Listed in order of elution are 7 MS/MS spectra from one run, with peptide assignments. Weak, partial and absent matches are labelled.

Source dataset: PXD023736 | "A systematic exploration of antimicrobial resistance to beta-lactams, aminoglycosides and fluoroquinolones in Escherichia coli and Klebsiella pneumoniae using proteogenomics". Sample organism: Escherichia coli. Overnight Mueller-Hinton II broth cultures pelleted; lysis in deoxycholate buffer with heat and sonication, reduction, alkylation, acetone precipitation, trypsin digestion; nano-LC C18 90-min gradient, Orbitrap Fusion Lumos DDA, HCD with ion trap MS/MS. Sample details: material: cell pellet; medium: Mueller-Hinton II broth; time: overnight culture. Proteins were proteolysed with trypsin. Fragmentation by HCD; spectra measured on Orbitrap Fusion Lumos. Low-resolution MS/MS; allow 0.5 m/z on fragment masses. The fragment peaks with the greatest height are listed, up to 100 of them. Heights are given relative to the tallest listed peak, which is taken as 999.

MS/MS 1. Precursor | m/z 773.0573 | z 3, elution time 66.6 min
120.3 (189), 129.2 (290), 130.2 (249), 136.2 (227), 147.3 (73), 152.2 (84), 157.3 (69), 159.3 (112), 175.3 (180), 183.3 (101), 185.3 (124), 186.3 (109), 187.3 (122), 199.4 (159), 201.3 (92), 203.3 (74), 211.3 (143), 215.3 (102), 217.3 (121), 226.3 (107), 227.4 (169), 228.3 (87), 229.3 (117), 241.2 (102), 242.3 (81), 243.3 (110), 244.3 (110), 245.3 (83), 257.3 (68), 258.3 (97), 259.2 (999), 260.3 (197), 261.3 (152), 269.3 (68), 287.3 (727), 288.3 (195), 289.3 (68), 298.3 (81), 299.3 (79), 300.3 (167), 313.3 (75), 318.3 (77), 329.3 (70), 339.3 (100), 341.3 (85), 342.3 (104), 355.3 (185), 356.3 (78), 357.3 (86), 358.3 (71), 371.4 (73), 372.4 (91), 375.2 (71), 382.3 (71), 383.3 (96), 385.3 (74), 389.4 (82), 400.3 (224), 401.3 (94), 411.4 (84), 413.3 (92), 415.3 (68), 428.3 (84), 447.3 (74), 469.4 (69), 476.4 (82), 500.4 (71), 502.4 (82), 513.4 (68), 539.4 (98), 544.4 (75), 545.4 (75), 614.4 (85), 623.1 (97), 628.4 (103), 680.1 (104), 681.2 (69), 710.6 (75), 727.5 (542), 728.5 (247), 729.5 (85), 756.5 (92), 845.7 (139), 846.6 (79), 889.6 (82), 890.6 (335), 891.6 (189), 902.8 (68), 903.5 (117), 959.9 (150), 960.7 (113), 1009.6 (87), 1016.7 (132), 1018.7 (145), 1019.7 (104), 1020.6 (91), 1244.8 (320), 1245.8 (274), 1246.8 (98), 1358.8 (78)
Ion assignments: [(136.2, "imm(Y)"), (157.3, "y1-H2O"), (175.3, "y1"), (259.2, "a2"), (269.3, "b2-H2O"), (287.3, "b2"), (288.3, "y2"), (371.4, "y3-H2O"), (372.4, "y3-NH3 or a3"), (382.3, "b3-H2O"), (389.4, "y3"), (400.3, "b3"), (502.4, "y4"), (513.4, "b4"), (623.1, "y10²⁺"), (628.4, "b5"), (680.1, "y11²⁺"), (710.6, "y6-NH3"), (727.5, "y6"), (728.5, "y6 isotope"), (845.7, "y14²⁺"), (890.6, "y7"), (891.6, "y7 isotope"), (959.9, "y16²⁺"), (1018.7, "y8"), (1019.7, "y8 isotope"), (1244.8, "y10"), (1245.8, "y10 isotope"), (1358.8, "y11")]
Proposed peptide: [Delta:H(2)C(2)]-EMLLDAMENPEKYPQLTIR
How sure: leaning, 80%
Alternatives: none of these - doubtful, 20%

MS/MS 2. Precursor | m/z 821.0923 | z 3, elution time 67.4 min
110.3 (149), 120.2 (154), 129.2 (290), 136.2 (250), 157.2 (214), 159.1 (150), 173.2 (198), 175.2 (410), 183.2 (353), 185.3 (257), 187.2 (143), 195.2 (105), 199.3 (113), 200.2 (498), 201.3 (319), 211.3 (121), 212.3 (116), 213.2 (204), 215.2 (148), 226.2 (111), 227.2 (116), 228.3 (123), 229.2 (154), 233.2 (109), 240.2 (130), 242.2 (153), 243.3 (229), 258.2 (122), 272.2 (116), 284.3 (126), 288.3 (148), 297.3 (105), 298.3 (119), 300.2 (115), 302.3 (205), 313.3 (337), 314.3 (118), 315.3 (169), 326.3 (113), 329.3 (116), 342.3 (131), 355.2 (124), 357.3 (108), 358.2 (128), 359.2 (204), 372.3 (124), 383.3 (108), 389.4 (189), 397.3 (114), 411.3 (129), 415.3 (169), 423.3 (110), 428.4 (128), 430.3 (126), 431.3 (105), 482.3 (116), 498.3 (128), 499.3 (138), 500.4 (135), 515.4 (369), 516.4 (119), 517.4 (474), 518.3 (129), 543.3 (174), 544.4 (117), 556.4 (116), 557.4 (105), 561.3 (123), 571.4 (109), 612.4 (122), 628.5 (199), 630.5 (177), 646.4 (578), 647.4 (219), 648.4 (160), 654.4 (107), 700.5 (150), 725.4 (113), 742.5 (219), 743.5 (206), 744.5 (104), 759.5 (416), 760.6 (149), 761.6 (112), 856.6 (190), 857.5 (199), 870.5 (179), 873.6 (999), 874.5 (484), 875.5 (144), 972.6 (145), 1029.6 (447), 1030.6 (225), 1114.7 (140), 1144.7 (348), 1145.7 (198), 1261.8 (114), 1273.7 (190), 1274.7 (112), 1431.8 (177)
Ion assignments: [(120.2, "imm(F)"), (157.2, "a2 or y1-H2O"), (175.2, "y1"), (185.3, "b2"), (195.2, "y3²⁺"), (288.3, "y2"), (313.3, "b3"), (372.3, "y3-NH3"), (389.4, "y3"), (515.4, "y9²⁺"), (517.4, "y4"), (518.3, "y4 isotope"), (543.3, "b5-H2O"), (561.3, "b5"), (646.4, "y5"), (647.4, "y5 isotope"), (742.5, "y6-NH3 or y13-H2O²⁺"), (759.5, "y6"), (760.6, "y6 isotope"), (856.6, "y7-NH3"), (873.6, "y7"), (874.5, "y7 isotope"), (972.6, "y8"), (1029.6, "y9"), (1030.6, "y9 isotope"), (1144.7, "y10"), (1145.7, "y10 isotope"), (1273.7, "y11"), (1274.7, "y11 isotope")]
Proposed peptide: LAQFTSLQADLEN[Deamidated]GVNLEQTIR
How sure: confident, 98%
Alternatives: none found
PTMs: deamidation on N13 | Molecular formula: C106H173N29O38 | Monoisotopic mass: 2460.2496 Da | Order taken from the database: L1-A2, F4-T5, S6-L11

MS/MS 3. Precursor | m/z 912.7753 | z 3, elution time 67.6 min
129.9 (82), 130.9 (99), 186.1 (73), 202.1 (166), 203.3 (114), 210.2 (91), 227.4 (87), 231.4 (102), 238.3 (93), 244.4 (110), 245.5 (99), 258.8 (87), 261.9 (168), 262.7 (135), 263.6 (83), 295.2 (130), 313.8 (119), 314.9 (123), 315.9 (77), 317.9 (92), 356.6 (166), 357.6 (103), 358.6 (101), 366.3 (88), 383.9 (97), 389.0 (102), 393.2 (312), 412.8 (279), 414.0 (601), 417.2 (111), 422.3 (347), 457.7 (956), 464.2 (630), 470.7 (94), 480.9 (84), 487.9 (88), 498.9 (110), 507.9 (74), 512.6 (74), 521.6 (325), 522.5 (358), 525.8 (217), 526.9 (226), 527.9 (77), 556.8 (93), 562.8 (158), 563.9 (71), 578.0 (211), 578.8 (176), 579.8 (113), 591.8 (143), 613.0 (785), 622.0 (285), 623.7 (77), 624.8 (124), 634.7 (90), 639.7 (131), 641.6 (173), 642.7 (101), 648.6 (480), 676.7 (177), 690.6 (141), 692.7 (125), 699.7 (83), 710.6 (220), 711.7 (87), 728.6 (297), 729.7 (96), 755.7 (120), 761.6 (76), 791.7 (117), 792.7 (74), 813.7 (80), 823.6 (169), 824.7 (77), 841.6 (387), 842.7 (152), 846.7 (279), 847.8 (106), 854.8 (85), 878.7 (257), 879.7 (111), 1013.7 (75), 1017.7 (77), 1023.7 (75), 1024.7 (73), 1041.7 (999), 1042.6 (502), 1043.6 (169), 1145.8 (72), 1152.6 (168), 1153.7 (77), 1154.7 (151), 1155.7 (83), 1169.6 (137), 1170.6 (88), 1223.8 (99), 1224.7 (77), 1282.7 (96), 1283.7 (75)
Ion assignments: no ion series assigned
Proposed peptide: unassigned

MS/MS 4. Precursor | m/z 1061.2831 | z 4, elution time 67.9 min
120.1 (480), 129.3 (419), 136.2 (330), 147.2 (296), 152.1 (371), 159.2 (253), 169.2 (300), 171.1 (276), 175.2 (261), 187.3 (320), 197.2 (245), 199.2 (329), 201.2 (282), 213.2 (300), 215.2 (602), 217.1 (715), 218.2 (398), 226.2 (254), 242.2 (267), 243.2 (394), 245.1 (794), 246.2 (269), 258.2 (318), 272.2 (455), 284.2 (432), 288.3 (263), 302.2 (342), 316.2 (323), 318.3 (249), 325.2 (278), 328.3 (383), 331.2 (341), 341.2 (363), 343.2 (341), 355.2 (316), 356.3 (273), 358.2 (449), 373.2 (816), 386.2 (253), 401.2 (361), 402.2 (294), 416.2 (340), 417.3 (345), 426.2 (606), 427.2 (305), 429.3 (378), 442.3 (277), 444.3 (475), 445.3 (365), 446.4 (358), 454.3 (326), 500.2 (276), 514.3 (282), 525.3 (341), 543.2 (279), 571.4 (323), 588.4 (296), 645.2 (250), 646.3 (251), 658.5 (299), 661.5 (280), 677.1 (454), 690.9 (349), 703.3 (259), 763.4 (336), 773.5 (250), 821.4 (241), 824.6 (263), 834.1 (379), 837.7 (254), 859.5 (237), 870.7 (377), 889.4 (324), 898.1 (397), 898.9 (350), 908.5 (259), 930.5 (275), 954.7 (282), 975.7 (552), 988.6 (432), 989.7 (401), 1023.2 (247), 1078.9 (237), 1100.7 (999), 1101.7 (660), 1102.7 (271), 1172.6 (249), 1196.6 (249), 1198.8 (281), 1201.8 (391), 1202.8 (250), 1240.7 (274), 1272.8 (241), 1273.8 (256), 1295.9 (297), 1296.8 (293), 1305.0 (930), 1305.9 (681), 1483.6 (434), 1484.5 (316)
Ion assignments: [(120.1, "imm(F)"), (136.2, "imm(Y)"), (147.2, "y1"), (201.2, "y2-NH3"), (302.2, "b3"), (373.2, "b4"), (444.3, "b5"), (543.2, "b6"), (646.3, "y11²⁺"), (658.5, "y6"), (821.4, "y7"), (870.7, "y22³⁺"), (908.5, "y23³⁺"), (1078.9, "y18²⁺"), (1273.8, "y11-H2O"), (1305.0, "y22²⁺"), (1483.6, "y25²⁺")]
Proposed peptide: ATEAAVSEEFGLAPFLPDQIHFVHSQELLSR[Deamidated]YPDLDAK
How sure: tentative, 55%
Alternatives: ATEAAVSEEFGLAPFLPDQIHFVHSQ[Deamidated]ELLSRYPDLDAK - doubtful, 10%; ATEAAVSEEFGLAPFLPDQIHFVHSQELLSRYPDLDAK selected as M+1 - doubtful, 10%; ATEAAVSEEFGLAPFLPDQ[Deamidated]IHFVHSQELLSRYPDLDAK - doubtful, 5%; none of these - doubtful, 20%

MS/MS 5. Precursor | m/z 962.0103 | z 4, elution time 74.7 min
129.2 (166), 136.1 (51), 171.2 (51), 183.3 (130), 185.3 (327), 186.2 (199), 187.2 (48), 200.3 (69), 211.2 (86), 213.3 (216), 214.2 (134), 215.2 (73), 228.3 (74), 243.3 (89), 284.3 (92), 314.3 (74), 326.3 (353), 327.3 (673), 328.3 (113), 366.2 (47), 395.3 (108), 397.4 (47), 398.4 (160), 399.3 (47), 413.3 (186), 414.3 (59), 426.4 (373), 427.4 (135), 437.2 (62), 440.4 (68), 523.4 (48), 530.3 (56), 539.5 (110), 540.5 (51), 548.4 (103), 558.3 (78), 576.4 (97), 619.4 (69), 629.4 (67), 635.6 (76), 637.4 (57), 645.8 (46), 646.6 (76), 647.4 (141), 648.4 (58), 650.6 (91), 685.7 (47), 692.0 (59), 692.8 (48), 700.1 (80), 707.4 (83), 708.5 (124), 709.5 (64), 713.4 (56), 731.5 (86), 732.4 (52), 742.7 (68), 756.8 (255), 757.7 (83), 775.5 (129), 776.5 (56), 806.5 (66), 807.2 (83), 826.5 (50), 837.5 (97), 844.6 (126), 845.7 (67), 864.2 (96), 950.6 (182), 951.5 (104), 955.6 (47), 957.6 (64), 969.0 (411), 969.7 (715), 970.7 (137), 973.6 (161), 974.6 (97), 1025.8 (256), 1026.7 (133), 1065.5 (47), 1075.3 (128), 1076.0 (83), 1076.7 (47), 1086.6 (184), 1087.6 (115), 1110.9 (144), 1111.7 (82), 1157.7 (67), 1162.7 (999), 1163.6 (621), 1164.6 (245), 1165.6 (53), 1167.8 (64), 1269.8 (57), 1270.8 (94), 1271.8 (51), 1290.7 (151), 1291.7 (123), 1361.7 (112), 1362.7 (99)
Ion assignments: [(136.1, "imm(Y)"), (185.3, "a2"), (213.3, "b2"), (327.3, "b3"), (398.4, "a4"), (426.4, "b4"), (427.4, "b4 isotope"), (523.4, "y4"), (539.5, "b5"), (540.5, "b5 isotope"), (619.4, "y5-H2O"), (637.4, "y5"), (692.0, "b13²⁺"), (708.5, "y6"), (709.5, "y6 isotope"), (756.8, "b14²⁺"), (806.5, "y14²⁺"), (837.5, "y7"), (864.2, "y15²⁺"), (950.6, "y8"), (951.5, "y8 isotope"), (969.0, "y17²⁺"), (1025.8, "y18²⁺"), (1065.5, "y9"), (1075.3, "y19²⁺"), (1110.9, "y20²⁺"), (1162.7, "y10"), (1163.6, "y10 isotope"), (1269.8, "b12"), (1290.7, "y11"), (1291.7, "y11 isotope"), (1361.7, "y12"), (1362.7, "y12 isotope")]
Proposed peptide: VINVIN[Deamidated]GKTDTLLEIAVLPLDSYAKPDIEANYQGR selected as M+1
How sure: leaning, 80%
Alternatives: VIN[Deamidated]VINGKTDTLLEIAVLPLDSYAKPDIEANYQGR selected as M+1 - doubtful, 10%

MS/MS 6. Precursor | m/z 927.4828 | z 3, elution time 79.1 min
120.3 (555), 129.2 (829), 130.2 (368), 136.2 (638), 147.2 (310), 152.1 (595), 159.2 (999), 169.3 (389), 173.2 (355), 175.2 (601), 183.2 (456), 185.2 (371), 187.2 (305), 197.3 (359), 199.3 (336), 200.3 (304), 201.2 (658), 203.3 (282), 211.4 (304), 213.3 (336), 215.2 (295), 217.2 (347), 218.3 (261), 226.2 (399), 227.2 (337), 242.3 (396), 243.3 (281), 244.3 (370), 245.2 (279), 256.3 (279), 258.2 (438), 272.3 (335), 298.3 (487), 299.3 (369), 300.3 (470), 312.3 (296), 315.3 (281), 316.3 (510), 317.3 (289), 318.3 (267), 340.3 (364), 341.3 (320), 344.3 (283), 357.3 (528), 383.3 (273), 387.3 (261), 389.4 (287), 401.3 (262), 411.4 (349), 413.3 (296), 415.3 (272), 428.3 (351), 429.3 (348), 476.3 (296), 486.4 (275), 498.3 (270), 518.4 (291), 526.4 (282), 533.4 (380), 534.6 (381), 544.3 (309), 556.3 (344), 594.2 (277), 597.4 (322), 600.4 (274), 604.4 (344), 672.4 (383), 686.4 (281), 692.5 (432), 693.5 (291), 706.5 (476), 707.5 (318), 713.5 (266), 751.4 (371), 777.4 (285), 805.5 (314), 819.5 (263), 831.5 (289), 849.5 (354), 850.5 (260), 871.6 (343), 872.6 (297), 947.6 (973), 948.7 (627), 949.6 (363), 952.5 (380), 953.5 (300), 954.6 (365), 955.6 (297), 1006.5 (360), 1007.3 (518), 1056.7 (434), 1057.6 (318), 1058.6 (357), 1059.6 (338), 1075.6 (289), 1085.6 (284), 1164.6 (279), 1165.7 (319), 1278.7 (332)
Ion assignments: [(120.3, "imm(F)"), (136.2, "imm(Y)"), (147.2, "y1"), (159.2, "imm(W)"), (217.2, "b2"), (315.3, "y3-H2O"), (316.3, "b3"), (401.3, "a4"), (533.4, "y5"), (604.4, "y6"), (686.4, "b6"), (751.4, "y7"), (831.5, "b7-H2O"), (849.5, "b7"), (947.6, "y9"), (948.7, "y9 isotope"), (1075.6, "y10")]
Proposed peptide: ESVLKEYPQMAQWLQPVFASLDAK selected as M+2
How sure: confident, 98%
Alternatives: none found
PTMs: none | Molecular formula: C128H196N30O37S | Monoisotopic mass: 2777.4098 Da | Order taken from the database: E1-S2, L4-E6, P8-L14, P16-V17, S20-A23

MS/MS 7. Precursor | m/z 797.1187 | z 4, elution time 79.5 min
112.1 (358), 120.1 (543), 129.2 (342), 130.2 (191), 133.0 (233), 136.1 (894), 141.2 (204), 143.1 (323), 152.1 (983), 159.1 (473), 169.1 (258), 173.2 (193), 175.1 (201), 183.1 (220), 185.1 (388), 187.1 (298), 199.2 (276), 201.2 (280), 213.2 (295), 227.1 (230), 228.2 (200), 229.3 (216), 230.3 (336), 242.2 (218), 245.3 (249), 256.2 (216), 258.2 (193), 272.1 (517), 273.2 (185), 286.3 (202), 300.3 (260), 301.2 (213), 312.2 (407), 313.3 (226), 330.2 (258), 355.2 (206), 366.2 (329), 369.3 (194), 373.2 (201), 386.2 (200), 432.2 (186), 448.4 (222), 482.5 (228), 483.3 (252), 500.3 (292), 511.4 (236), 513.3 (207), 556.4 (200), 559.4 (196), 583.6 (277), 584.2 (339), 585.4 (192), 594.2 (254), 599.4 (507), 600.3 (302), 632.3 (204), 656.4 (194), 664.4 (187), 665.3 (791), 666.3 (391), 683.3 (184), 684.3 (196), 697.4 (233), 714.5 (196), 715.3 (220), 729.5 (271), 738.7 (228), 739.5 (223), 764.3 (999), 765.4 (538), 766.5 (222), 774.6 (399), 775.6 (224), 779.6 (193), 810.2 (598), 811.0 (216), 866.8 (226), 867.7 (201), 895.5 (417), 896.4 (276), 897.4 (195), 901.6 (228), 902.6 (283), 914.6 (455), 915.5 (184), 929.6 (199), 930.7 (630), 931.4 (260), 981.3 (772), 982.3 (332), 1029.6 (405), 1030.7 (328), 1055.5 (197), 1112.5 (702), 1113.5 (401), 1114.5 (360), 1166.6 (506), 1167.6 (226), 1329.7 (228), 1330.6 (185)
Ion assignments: [(120.1, "imm(F)"), (136.1, "imm(Y)"), (175.1, "y1"), (201.2, "a2"), (272.1, "y2"), (300.3, "y5²⁺"), (366.2, "b3"), (386.2, "y3"), (448.4, "b8²⁺"), (500.3, "y4"), (594.2, "b5"), (599.4, "y5"), (665.3, "b6"), (666.3, "b6 isotope"), (697.4, "y6-NH3"), (714.5, "y6"), (764.3, "b7"), (765.4, "b7 isotope"), (774.6, "y13²⁺"), (810.2, "y14²⁺"), (895.5, "b8"), (896.4, "b8 isotope"), (914.6, "y8"), (915.5, "y8 isotope"), (930.7, "y17²⁺"), (981.3, "y18²⁺"), (1029.6, "y9"), (1030.7, "y9 isotope"), (1055.5, "b9"), (1112.5, "b10"), (1113.5, "b10 isotope"), (1166.6, "y10"), (1167.6, "y10 isotope"), (1329.7, "y11"), (1330.6, "y11 isotope")]
Proposed peptide: [Delta:H(2)C(2)]-DSHPMAVMC[Carbamidomethyl]GITGALAAFYHDSLDVNNPR
How sure: leaning, 70%
Alternatives: none of these - doubtful, 30%